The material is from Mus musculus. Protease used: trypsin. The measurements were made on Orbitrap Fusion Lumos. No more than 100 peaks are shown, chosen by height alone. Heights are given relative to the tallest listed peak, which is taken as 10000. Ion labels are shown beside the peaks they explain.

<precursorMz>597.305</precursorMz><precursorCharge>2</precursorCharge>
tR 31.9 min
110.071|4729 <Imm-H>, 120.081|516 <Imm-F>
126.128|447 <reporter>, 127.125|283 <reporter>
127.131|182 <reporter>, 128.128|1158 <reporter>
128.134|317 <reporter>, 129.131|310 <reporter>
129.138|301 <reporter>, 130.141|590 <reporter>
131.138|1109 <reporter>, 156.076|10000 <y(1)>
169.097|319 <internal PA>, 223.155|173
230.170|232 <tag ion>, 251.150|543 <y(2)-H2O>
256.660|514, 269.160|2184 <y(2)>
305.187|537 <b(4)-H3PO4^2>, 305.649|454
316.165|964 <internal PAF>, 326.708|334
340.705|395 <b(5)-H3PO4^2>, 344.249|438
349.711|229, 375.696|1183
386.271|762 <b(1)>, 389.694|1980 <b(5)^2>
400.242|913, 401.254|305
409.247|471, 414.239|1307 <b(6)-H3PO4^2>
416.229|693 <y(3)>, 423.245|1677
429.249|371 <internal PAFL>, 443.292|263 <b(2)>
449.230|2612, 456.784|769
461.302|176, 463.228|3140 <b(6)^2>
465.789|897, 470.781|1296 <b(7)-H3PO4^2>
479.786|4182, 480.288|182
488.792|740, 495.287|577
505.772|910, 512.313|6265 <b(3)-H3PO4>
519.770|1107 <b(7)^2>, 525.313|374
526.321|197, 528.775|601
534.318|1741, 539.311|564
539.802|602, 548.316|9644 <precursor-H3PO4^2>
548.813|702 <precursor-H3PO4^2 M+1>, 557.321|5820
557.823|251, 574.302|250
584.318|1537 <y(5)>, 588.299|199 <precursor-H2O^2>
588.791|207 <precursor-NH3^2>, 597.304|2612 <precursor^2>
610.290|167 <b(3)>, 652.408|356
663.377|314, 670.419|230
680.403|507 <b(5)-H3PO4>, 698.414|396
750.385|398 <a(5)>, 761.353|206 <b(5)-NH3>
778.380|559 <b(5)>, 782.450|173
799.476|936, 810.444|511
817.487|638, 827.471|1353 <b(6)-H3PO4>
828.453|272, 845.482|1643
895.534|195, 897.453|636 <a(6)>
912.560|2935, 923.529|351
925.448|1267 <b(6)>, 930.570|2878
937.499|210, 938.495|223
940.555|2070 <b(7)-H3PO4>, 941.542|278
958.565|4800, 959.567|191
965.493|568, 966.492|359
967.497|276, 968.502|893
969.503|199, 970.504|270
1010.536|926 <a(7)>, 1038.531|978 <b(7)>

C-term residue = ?
Histidine (H).

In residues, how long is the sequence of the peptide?
Its length is 8 residues.

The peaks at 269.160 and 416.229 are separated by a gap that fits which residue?
The spacing comes out at 147.069. That corresponds to phenylalanine (F), residue mass 147.068.

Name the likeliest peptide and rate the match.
{"(tmt)-RGS(ph)PAFLH": 0.99}

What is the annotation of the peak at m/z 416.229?
Peak m/z 416.229 -> y(3): the last 3 residues (FLH), charge 1+.

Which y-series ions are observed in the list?
y1, y2, y3 and y5.

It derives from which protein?
Myosin light chain kinase 2, skeletal/cardiac muscle (Mylk2, Q8VCR8), residues 159 to 166.